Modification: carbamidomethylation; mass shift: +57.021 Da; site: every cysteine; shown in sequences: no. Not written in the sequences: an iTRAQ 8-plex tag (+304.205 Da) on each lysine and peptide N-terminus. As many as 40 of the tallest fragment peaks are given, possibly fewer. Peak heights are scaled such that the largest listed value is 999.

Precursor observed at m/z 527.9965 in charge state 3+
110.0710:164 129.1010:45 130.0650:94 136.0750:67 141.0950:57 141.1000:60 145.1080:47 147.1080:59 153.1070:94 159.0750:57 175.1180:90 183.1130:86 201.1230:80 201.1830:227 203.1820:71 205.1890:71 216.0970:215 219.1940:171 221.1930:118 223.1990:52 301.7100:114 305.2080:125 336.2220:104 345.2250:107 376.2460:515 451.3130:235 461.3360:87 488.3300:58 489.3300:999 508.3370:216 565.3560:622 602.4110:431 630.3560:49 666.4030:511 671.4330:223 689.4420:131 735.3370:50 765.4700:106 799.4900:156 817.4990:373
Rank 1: AIISQVTGGK
How sure: 0.99
Other candidates: n/a
Modified residues: only the fixed ones; Molecular formula: C56[13C]14H124N18[15N]2O20; Precursor error: -2.2 ppm; Share of listed intensity explained: 72%; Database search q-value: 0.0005; Stretches of unproven order: none
Peak assignments:
b2	489.3300
y3	565.3560
b1	376.2460
y4	666.4030
b3	602.4110
b5	817.4990
y1	451.3130
b4-H2O	671.4330
y2	508.3370
int. SQ	216.0970
b5-H2O	799.4900
b4	689.4420
tag ion	305.2080
y5	765.4700
a2	461.3360
int. IS-H2O	183.1130
int. IS	201.1230
int. TG	159.0750

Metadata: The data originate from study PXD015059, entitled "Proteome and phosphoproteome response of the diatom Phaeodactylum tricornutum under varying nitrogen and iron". The biological material was derived from Phaeodactylum tricornutum. Conditions of this sample: material: cells. The proteins had been digested by trypsin. MS instrument: LTQ Orbitrap Velos.